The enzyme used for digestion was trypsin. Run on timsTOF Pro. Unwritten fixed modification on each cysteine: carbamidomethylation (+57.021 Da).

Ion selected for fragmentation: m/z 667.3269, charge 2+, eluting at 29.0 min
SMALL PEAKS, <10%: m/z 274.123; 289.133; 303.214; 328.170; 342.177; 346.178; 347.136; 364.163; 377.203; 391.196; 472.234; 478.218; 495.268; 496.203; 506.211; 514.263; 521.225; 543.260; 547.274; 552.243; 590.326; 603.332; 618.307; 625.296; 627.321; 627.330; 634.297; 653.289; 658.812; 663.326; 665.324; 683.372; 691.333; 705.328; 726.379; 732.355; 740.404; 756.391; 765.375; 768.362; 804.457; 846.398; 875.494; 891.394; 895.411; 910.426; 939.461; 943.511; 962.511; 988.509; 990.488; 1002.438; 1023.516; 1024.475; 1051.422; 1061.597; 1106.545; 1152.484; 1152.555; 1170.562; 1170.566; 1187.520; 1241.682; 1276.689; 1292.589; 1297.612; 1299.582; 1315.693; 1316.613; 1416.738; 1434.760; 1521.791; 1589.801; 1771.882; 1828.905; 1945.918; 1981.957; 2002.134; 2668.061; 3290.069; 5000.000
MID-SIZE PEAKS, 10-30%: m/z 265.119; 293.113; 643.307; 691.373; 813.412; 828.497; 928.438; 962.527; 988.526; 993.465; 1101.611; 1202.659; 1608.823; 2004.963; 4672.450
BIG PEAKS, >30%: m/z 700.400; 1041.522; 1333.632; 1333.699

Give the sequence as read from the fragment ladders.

For the precursor at m/z 667.3269 in charge state 2+, the neutral mass is 1332.639 Da.

In the y series, reading runs from the C-terminus and begins at water plus a proton (19.018):
y? 377.203: +358.185 = a gap (residues unknown)
y? 514.263: +137.060 = H
y? 643.307: +129.044 = E
y? 756.391: +113.084 = L/I
y? 813.412: +57.021 = G
y? 928.438: +115.026 = D
y? 1041.522: +113.084 = L/I
y? 1170.562: +129.040 = E
The last y ion falls 163.08 short of MH+, which corresponds to Y

Beginning at a proton (1.007), read the b ions from the N-terminus:
b2 293.113: +292.106 = perhaps E + Y (order unknown)
b4 521.225: +228.112 = perhaps D + L/I, or E + V, or M + P (order unknown)
b6 691.333: +170.108 = perhaps A + V, or G + L/I (order unknown)
b? 1187.520: +496.187 = a gap (residues unknown)
Last b -> MH+ - H2O (whole peptide): 128.12 = K

Joining the ladders at b 1187.520 and y 377.203: 230.07 = maybe D + D

These steps get as far as YELDGLEH[230.07]K, leaving the gaps open. L stands for leucine or isoleucine, which have the same mass.

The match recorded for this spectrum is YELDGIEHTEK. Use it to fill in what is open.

230.07: TE, 230.090 by calculation
Its calculated mass is 1332.620 Da, and the precursor gives 1332.639.

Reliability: 0.90
Explained peaks: [(377.20, "y3"), (514.26, "y4"), (643.31, "y5"), (756.39, "y6"), (813.41, "y7"), (928.44, "y8"), (1041.52, "y9"), (1170.56, "y10"), (293.11, "b2"), (521.23, "b4"), (691.33, "b6"), (1187.52, "b10"), (625.30, "y5-H2O"), (910.43, "y8-H2O"), (1023.52, "y9-H2O"), (1152.56, "y10-H2O"), (265.12, "a2"), (1333.63, "p")]
Apparently also in the isolation window: MTLCKPLVSER [z=2] - b3 346.18, y3 391.20, b4 506.21, y6 700.40, y7 828.50, b8 943.51, y8 988.53, y9 1101.61, y10 1202.66